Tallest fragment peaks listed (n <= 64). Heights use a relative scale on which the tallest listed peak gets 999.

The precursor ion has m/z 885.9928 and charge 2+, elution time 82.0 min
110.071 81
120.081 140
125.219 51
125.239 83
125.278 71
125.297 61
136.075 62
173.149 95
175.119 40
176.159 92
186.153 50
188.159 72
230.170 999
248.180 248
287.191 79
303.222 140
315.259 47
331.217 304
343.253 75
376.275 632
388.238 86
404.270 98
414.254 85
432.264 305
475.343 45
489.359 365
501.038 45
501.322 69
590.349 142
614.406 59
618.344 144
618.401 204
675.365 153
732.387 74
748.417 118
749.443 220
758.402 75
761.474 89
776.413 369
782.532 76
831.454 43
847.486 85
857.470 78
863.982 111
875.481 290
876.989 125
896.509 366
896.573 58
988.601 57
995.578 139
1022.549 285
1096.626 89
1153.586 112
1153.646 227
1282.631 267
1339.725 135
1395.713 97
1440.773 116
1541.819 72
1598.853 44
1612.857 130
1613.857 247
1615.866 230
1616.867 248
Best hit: (+229.16)-TTWGTVFMELK(+229.16)
Match confidence: high
Runners-up: n/a
Formula: C77[13C]8H133N15[15N]2O21S | Precursor error: -4.6 ppm | Share of listed intensity explained: 70% | Backbone bonds with an ion: 10 of 10 | Protein match: phenylalanine 4-monooxygenase (pah, A0A8C5AWH6) | Position in protein: 163-173 | Taxon: Gadus morhua | Order taken from the database: none
Assignments: y1 at 376.275 | y2 at 489.359 | y3 at 618.401 | y4 at 749.443 | y5 at 896.509 | y6 at 995.578 | y7 at 1096.626 | y8 at 1153.646 | y9 at 1339.725 | y10 at 1440.773 | b1 at 331.217 | b2 at 432.264 | b3 at 618.344 | b4 at 675.365 | b5 at 776.413 | b6 at 875.481 | b7 at 1022.549 | b8 at 1153.586 | b9 at 1282.631 | b10 at 1395.713 | b2-18 at 414.254 | b5-18 at 758.402 | b6-18 at 857.470 | a1 at 303.222 | a2 at 404.270 | a3 at 590.349 | a5 at 748.417 | a6 at 847.486 | p-18^2 at 876.989 | imm. F at 120.081 | intact tag at 230.170

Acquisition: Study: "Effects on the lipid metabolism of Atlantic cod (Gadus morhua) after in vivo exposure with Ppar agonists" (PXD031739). Origin (species): Gadus morhua. Enzyme: trypsin. The peptide ions were fragmented by HCD; the mass spectrometer was Q Exactive.